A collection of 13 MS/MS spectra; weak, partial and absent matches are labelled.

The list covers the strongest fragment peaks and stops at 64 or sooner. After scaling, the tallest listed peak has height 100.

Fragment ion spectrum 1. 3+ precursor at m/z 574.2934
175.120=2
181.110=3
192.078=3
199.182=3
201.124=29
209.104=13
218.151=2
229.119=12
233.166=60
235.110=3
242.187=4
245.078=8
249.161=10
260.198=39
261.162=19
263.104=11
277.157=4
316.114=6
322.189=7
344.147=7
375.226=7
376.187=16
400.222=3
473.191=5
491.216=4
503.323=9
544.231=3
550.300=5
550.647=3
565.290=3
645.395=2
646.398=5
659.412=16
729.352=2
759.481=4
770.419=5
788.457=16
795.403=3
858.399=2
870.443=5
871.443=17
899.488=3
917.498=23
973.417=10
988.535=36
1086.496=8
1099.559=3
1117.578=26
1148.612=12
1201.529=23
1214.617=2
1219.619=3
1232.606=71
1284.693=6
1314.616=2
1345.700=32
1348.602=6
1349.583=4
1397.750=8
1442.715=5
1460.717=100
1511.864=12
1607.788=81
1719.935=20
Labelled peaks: y2 +LK = 260.198 | y3 +D = 375.226 | y4 +K = 503.323 | y6 +GV = 659.412 | y7 +E = 788.457 | y8 +E = 917.498 | y9 +A = 988.535 | y10 +E = 1117.578 | y11 +D = 1232.606 | y12 +I = 1345.700 | y13 +D = 1460.717 | y14 +F = 1607.788 | b2 +IF = 261.162 | b3 +D = 376.187 | y2-H2O = 242.187 | y8-H2O = 899.488 | y10-H2O = 1099.559 | y13-H2O = 1442.715 | a2 = 233.166 | int(DI-CO) = 201.124 | int(DI) = 229.119 | int(FD-CO) = 235.110 | int(DE) = 245.078 | int(FD) = 263.104 | int(DEA) = 316.114 | int(DID) = 344.147 | int(GVKD) = 400.222 | int(DIDE) = 473.191 | int(FDID) = 491.216
Ranked matches: {"IFDIDEAEEGVKDLK": "99%"}
PTMs: none | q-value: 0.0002 | Taxon: Homo sapiens

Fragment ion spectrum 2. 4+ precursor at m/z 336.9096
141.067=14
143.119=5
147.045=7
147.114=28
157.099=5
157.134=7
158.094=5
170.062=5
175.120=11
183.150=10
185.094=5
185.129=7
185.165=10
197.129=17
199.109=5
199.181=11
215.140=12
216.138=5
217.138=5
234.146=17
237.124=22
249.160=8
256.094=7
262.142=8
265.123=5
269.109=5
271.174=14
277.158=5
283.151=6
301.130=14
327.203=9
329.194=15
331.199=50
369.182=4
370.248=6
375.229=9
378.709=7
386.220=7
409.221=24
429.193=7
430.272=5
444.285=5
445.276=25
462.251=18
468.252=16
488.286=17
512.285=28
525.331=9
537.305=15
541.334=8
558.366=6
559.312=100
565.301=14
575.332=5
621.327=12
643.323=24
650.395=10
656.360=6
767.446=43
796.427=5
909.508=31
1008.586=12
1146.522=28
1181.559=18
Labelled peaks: y1 +K = 147.114 | y2 +D = 262.142 | y3 +L = 375.229 | y4 +H = 512.285 | y5 +M = 643.323 | y6++ +L = 378.709 | y9 +HQC(cam) = 1181.559 | b2 +YH = 301.130 | b3 +Q = 429.193
Ranked matches: {"YHQC(cam)LMHLDK": "99%"}
PTMs: carbamidomethylation on C4 | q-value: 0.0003 | Taxon: Homo sapiens

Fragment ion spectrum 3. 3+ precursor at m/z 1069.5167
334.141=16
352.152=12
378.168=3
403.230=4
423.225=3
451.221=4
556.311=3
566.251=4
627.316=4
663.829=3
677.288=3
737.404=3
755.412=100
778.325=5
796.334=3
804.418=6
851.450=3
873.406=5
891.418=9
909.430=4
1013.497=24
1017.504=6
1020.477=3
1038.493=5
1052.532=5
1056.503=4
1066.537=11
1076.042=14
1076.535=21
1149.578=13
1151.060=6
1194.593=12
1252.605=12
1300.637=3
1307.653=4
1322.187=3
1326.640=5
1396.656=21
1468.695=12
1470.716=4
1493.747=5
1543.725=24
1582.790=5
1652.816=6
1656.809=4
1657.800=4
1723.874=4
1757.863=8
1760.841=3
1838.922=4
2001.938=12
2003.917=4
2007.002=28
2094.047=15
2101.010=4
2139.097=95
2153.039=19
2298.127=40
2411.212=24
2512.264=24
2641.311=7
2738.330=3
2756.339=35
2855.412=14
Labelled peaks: y6 = 755.412 | y8 +FD = 1017.504 | y11 +PPD = 1326.640 | y11++ = 663.829 | y16 = 1838.922 | y18 +PA = 2007.002 | y19 +S = 2094.047 | y20++ +G = 1076.042 | y21 +F = 2298.127 | y21++ = 1149.578 | y22 +L = 2411.212 | y23 +T = 2512.264 | y24 +E = 2641.311 | y25 +D = 2756.339 | y26 +V = 2855.412 | b3 +TSY = 352.152 | b4 +V = 451.221 | b5 +D = 566.251 | b7 +ET = 796.334 | b8 +L = 909.430 | b9 +F = 1056.503 | y6-H2O = 737.404 | y25-H2O = 2738.330 | b3-H2O = 334.141 | b6-H2O = 677.288 | b7-H2O = 778.325 | b8-H2O = 891.418 | b9-H2O = 1038.493 | a4 = 423.225 | int(YVD) = 378.168 | y20++ 13C = 1076.535
Ranked matches: {"TSYVDETLFGSPAGTRPTPPDFDPPWVEK": "90%"}
PTMs: none | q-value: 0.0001 | Taxon: Homo sapiens

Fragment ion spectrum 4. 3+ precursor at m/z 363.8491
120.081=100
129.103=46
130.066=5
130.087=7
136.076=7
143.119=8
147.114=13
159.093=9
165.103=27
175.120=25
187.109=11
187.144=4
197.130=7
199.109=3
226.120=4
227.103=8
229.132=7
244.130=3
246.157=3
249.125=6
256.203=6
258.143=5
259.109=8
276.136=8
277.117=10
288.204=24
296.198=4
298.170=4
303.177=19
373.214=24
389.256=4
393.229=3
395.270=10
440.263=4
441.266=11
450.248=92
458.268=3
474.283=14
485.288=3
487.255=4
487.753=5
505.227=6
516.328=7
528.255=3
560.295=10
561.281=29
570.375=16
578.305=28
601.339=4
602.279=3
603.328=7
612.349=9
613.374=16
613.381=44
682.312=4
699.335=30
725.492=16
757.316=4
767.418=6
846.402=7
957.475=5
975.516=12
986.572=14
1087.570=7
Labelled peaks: y1 +R = 175.120 | y2 +I = 288.204 | y3 +W = 474.283 | y6 +EDQ = 846.402 | y7++ +K = 487.753 | b2 +DK = 244.130 | y3-NH3++ = 229.132 | y7-NH3 = 957.475 | b2-H2O = 226.120 | b2-NH3 = 227.103 | immonium W = 159.093
Ranked matches: {"DKEDQWIR": "90%"}
PTMs: none | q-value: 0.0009 | Taxon: Homo sapiens

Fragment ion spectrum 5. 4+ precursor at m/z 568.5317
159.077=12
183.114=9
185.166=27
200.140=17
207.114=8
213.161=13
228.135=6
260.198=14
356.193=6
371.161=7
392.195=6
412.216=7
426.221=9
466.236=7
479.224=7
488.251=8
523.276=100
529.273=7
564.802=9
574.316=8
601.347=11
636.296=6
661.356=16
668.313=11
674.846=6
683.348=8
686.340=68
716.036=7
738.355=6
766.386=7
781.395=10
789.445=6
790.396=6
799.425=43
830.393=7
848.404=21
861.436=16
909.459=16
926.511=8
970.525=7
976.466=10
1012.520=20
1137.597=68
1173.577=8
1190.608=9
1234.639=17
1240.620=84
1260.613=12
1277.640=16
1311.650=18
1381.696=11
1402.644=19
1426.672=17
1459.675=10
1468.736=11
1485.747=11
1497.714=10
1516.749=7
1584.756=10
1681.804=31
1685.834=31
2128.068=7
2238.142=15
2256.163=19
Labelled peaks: y4 = 426.221 | y5 +P = 523.276 | y6 +Y = 686.340 | y7 +I = 799.425 | y11 = 1234.639 | y11+++ = 412.216 | y12 +F = 1381.696 | y13 +S = 1468.736 | b13+++ = 529.273 | y17-H2O++ = 976.466
Ranked matches: {"(ac)-MKVELC(cam)SFSGYKIYPGHGR": "75%", "MKVELC(cam)SFSGYK(ac)IYPGHGR": "10%"}
Too few site-determining ions to place the modification firmly.
Taxon: Homo sapiens

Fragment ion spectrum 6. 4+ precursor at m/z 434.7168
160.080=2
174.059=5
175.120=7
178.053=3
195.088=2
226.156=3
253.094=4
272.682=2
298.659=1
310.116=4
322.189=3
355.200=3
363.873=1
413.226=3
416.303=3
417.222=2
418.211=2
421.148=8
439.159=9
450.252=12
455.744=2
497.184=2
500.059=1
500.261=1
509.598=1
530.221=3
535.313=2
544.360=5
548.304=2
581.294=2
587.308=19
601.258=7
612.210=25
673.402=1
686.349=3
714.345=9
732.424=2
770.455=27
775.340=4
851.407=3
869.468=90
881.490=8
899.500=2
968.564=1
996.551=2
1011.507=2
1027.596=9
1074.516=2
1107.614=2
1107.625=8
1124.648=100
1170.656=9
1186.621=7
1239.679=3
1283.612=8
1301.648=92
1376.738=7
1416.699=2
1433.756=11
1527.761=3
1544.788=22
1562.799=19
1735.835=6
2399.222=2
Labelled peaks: y3 +LRK = 416.303 | y4 +Q = 544.360 | y4++ = 272.682 | y5 +E = 673.402 | y6 +P = 770.455 | y7 +E = 899.500 | y7++ = 450.252 | y8 +K = 1027.596 | y9 +P = 1124.648 | y10 +D = 1239.679 | y11 +H = 1376.738 | y12 +G = 1433.756 | y13 +E = 1562.799 | b1 +(ac)-M = 174.059 | b4 +EGH = 497.184 | b5 +D = 612.210 | y7-H2O = 881.490 | y9-NH3 = 1107.614 | y13-H2O = 1544.788 | int(GH) = 195.088 | int(PK) = 226.156 | int(HD) = 253.094 | int(GHD) = 310.116 | int(PKE) = 355.200 | int(EGHD) = 439.159 | int(PKEPE) = 581.294
Ranked matches: {"(ac)-MEGHDPKEPEQLRK": "99%"}
PTMs: acetylation on the N-terminus | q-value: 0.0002 | Taxon: Homo sapiens

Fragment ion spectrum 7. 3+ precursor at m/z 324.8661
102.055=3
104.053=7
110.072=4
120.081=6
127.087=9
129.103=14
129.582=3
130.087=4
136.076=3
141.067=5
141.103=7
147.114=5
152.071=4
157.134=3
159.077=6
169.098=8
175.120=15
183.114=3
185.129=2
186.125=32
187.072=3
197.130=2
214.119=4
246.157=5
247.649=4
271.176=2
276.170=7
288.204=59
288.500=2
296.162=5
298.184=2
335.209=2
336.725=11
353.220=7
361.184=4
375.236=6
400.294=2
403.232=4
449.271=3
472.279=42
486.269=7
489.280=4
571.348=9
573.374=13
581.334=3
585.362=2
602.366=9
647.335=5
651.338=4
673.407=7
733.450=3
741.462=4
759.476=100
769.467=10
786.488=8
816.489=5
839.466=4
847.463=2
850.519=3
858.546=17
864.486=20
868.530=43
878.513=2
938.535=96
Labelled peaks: y1 +R = 175.120 | y3 +IS = 375.236 | y5 +GG = 489.280 | y6 +I = 602.366 | b2-H2O = 183.114 | b4-H2O = 353.220
Ranked matches: {"TVAVIGGISR": "90%"}
PTMs: none | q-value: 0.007 | Taxon: Homo sapiens

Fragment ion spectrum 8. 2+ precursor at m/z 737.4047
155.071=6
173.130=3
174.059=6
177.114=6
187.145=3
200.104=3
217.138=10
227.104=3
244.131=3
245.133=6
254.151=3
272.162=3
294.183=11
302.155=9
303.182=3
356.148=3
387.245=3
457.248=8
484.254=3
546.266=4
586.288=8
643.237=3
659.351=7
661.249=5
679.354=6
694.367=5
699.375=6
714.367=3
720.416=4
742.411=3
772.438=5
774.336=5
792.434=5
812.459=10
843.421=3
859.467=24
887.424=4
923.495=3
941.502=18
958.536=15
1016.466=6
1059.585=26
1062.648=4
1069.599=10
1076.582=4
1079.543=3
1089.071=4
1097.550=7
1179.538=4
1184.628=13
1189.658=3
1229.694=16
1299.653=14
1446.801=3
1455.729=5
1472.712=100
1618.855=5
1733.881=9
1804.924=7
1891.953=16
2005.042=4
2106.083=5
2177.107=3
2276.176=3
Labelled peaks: y3 +AGR = 303.182 | y5 +QD = 546.266 | y6 +I = 659.351 | y7 +L = 772.438 | y8 +S = 859.467 | y9 +V = 958.536 | y10 +T = 1059.585 | y12 +GL = 1229.694 | b2 +ML = 245.133 | b3 +G = 302.155 | y9-NH3 = 941.502 | a2 = 217.138 | int(GLT-H2O) = 254.151 | int(GLT) = 272.162
Ranked matches: {"MLGLTVSLIQDAGR": "90%"}
PTMs: none | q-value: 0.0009 | Taxon: Homo sapiens

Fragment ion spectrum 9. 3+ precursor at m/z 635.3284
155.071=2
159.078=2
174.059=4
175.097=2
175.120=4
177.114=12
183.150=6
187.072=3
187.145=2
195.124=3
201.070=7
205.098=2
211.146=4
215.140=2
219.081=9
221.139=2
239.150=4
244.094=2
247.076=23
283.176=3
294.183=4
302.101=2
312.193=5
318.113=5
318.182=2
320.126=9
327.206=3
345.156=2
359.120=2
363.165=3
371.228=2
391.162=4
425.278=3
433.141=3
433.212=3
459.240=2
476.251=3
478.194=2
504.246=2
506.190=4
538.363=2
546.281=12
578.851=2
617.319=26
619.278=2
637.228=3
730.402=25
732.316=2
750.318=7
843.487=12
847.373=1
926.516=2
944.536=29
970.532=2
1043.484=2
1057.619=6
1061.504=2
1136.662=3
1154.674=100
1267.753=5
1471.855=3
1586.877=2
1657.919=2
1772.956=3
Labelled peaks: y1 +R = 175.120 | y4 +SFH = 546.281 | y5 +A = 617.319 | y6 +I = 730.402 | y7 +L = 843.487 | y8 +T = 944.536 | y9 +I = 1057.619 | y10 +P = 1154.674 | y11 +L = 1267.753 | y13 +GF = 1471.855 | y14 +D = 1586.877 | y15 +A = 1657.919 | y16 +D = 1772.956 | b2 +MD = 247.076 | b3 +A = 318.113 | b4 +D = 433.141 | b6 +GF = 637.228 | b7 +L = 750.318 | b8 +P = 847.373 | b10 +IT = 1061.504 | y10-H2O = 1136.662 | b10-H2O = 1043.484 | a2 = 219.081 | int(AS) = 159.078 | int(LP-CO) = 183.150 | int(DA) = 187.072 | int(IT-CO) = 187.145 | int(GF) = 205.098 | int(LP) = 211.146 | int(IT) = 215.140 | int(ADG) = 244.094 | int(PIT-H2O) = 294.183 | int(DAD) = 302.101 | int(PIT) = 312.193 | int(GFL) = 318.182 | int(DGF) = 320.126 | int(DADG) = 359.120 | int(ADGF) = 391.162 | int(LPIT) = 425.278 | int(DGFL) = 433.212 | int(PITLI) = 538.363
Ranked matches: {"MDADGFLPITLIASFHR": "99%"}
PTMs: none | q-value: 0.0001 | Taxon: Homo sapiens

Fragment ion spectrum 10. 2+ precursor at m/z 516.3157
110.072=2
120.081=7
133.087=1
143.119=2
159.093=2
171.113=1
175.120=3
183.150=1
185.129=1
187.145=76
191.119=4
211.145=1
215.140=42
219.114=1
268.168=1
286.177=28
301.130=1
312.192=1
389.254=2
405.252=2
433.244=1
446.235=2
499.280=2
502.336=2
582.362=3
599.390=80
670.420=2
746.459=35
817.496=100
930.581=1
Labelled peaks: y1 +R = 175.120 | y3 +TI = 389.254 | y4 +L = 502.336 | y5 +P = 599.390 | y6 +F = 746.459 | y7 +A = 817.496 | y8 +L = 930.581 | b2 +TL = 215.140 | b3 +A = 286.177 | b4 +F = 433.244 | y5-NH3 = 582.362 | b3-H2O = 268.168 | a2 = 187.145 | a4 = 405.252 | int(PL-CO) = 183.150 | int(LA) = 185.129 | int(AF-CO) = 191.119 | int(PL) = 211.145 | int(AF) = 219.114 | int(PLT) = 312.192 | immonium F = 120.081
Ranked matches: {"TLAFPLTIR": "99%"}
PTMs: none | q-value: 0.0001 | Taxon: Homo sapiens

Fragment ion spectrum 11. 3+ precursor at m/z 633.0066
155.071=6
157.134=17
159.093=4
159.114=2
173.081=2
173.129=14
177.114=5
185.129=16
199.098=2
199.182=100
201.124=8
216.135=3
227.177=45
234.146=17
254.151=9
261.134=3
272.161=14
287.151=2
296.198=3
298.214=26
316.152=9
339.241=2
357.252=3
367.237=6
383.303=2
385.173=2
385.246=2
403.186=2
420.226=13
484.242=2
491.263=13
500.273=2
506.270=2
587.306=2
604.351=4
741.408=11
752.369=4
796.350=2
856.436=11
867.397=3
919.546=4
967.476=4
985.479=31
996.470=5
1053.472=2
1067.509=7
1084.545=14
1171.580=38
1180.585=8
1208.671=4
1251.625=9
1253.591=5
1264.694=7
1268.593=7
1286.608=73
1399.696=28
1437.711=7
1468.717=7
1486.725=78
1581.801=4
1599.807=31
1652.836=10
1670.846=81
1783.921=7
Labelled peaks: y2 +SK = 234.146 | y3 +W = 420.226 | y4 +A = 491.263 | y5 +L = 604.351 | y6 +H = 741.408 | y7 +D = 856.436 | y8 +E = 985.479 | y9 +V = 1084.545 | y10 +S = 1171.580 | y11 +D = 1286.608 | y12 +I = 1399.696 | y13 +S = 1486.725 | y14 +L = 1599.807 | y15 +A = 1670.846 | y16 +I = 1783.921 | b2 +LI = 227.177 | b3 +A = 298.214 | y2-H2O = 216.135 | y8-H2O = 967.476 | y8-H2O++ = 484.242 | y11-H2O = 1268.593 | y13-H2O = 1468.717 | y14-H2O = 1581.801 | y15-H2O = 1652.836 | a2 = 199.182 | int(IA-CO) = 157.134 | int(LS-CO) = 173.129 | int(IA) = 185.129 | int(LS) = 201.124 | int(ALS-H2O) = 254.151 | int(ALS) = 272.161 | int(SID) = 316.152 | int(IALS) = 385.246 | int(SIDS) = 403.186 | immonium W = 159.093
Ranked matches: {"LIALSIDSVEDHLAWSK": "99%"}
PTMs: none | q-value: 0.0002 | Taxon: Homo sapiens

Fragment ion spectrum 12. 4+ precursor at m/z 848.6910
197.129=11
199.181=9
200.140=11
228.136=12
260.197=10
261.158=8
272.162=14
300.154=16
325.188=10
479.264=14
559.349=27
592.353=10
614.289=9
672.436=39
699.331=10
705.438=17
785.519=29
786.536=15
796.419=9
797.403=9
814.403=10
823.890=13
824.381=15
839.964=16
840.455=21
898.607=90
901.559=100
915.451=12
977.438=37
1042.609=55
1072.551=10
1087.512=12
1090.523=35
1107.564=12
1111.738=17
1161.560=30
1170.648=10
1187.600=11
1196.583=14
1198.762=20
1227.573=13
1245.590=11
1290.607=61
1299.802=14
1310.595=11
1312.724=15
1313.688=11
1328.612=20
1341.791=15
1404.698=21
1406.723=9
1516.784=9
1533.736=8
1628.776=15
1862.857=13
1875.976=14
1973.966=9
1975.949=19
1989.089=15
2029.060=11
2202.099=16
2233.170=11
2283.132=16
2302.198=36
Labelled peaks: y2 +NK = 261.158 | y4 +FA = 479.264 | y5 +I = 592.353 | y6 +L = 705.438 | y8 +PV = 901.559 | y16 = 1875.976 | y17 +L = 1989.089 | b8 = 977.438 | b9 +L = 1090.523 | b10 +A = 1161.560 | b11 +E = 1290.607 | b13 +LL = 1516.784 | b20++ = 1196.583 | b14-NH3 = 1628.776 | b14-H2O++ = 814.403 | b19-H2O++ = 1107.564
Ranked matches: {"RFEETGQELAELLEEEKLSC(cam)VPVLIFANK": "90%"}
PTMs: carbamidomethylation on C20 | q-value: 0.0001 | Taxon: Homo sapiens

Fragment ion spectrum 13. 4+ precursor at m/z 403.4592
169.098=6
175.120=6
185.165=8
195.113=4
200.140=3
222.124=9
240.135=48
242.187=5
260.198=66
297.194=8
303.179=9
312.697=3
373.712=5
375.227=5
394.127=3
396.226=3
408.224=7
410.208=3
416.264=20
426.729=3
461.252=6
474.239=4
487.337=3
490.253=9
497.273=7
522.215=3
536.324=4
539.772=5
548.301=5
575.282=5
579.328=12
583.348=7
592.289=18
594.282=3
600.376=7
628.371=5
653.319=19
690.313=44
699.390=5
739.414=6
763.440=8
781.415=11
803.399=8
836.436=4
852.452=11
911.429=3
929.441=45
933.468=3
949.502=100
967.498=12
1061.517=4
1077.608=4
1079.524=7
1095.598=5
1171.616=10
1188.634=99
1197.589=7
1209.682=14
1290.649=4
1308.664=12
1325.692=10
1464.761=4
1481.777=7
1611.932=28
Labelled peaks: y2 +LK = 260.198 | y5++ +HIN = 312.697 | y6 +D = 739.414 | y8 +NN = 967.498 | y10 +TE = 1197.589 | y11 +K = 1325.692 | y13 +GV = 1481.777 | y2-H2O = 242.187 | y7-NH3 = 836.436 | y9-NH3 = 1079.524 | y9-H2O++ = 539.772 | y11-NH3 = 1308.664 | y13-NH3 = 1464.761 | b4-H2O = 396.226 | b5-H2O = 497.273
Ranked matches: {"EGVKTENNDHINLK": "99%"}
PTMs: none | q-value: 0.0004 | Taxon: Homo sapiens

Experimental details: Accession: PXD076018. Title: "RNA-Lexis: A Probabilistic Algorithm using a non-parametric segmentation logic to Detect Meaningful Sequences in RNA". Taxon: Homo sapiens. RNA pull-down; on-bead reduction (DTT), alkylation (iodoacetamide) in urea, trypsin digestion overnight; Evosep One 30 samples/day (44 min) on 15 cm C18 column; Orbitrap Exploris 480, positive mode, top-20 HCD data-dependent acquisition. Proteins were subjected to digestion with trypsin. The instrument used was Orbitrap Exploris 480. Fragments with a clear isotope pattern were recalculated as singly charged ions.